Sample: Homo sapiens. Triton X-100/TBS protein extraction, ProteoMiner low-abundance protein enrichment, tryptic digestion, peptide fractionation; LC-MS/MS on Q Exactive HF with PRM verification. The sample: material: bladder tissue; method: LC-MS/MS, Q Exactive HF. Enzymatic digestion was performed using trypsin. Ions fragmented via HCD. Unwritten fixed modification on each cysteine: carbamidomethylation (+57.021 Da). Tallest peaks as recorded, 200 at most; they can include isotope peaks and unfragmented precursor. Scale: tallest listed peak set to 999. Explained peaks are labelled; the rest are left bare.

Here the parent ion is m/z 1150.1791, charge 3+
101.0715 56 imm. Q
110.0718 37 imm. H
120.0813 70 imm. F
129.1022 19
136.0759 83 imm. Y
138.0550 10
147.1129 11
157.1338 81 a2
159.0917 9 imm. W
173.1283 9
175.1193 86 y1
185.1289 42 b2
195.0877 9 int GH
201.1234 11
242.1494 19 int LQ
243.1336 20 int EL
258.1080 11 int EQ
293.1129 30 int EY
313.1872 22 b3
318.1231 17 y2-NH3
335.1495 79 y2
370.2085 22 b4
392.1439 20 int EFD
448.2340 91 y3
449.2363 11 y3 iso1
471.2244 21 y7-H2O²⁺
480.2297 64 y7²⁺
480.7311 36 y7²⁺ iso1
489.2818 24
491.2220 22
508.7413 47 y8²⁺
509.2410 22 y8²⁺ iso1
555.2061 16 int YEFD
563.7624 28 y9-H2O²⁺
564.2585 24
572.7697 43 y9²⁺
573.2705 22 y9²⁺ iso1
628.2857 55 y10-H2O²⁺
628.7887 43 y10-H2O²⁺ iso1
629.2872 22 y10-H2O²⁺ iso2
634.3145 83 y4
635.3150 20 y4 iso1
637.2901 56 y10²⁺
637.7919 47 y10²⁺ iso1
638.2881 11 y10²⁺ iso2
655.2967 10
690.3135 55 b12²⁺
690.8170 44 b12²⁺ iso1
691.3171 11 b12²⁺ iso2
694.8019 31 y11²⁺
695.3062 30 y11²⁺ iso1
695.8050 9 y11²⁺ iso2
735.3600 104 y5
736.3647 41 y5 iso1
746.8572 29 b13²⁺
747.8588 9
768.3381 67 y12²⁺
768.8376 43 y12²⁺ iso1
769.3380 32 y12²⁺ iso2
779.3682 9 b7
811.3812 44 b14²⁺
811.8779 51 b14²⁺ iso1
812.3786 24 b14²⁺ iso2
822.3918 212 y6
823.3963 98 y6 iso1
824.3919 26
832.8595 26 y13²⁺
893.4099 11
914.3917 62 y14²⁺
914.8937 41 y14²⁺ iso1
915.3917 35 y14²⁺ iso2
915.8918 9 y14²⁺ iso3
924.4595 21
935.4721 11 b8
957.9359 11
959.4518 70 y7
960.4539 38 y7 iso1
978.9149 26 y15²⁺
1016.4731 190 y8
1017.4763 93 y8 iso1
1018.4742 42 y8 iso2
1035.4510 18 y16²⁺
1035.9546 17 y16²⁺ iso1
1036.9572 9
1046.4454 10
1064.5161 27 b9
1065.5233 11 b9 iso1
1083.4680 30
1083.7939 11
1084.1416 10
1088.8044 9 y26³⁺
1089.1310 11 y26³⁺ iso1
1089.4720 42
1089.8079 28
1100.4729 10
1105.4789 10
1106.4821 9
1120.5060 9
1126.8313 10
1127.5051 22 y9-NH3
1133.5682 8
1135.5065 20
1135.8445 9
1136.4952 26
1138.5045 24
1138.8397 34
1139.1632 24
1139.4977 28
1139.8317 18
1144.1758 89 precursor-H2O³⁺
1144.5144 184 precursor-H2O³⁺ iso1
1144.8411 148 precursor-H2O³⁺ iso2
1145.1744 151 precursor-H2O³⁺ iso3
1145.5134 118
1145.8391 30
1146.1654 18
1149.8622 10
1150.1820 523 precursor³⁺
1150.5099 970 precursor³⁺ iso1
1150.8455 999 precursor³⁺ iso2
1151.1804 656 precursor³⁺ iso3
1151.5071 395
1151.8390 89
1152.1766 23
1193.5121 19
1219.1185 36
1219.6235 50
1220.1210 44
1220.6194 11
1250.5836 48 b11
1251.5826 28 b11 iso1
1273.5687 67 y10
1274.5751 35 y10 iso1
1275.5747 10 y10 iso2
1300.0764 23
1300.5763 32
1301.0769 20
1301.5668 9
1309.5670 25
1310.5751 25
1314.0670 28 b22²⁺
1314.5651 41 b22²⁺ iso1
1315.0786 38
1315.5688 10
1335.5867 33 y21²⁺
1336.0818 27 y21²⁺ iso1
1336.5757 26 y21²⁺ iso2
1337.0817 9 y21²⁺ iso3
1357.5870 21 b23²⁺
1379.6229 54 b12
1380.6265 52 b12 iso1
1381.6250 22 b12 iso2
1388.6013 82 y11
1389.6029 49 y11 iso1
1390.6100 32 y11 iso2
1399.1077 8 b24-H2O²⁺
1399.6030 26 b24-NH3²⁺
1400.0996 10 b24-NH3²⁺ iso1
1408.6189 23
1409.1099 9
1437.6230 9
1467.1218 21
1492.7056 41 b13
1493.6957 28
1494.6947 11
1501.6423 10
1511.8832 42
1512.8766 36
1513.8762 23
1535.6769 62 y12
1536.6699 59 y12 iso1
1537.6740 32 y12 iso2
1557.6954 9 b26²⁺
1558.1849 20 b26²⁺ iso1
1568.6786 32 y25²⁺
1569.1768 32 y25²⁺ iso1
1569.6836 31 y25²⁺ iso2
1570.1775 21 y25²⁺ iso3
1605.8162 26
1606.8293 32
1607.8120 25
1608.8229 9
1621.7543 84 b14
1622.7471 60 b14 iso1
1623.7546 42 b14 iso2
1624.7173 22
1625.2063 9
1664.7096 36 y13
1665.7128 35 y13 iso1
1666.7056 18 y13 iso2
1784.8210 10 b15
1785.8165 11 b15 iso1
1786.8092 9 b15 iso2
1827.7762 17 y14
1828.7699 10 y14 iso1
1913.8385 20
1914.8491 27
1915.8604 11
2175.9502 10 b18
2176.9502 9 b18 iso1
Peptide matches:
1) ALQGFFDREGEELEYEFDEQGHSTWLCR, probability 0.99
Modifications: only the fixed ones
Precursor mass error: +1.5 ppm
Share of listed intensity explained: 80%
Protein match: Kanadaptin (SLC4A1AP, Q9BWU0)
Residues: 319-346
Taxon: Homo sapiens
Observed mass: 3447.515 Da
Residues the ladder does not order: A1-L2, F5-D7, G10-E11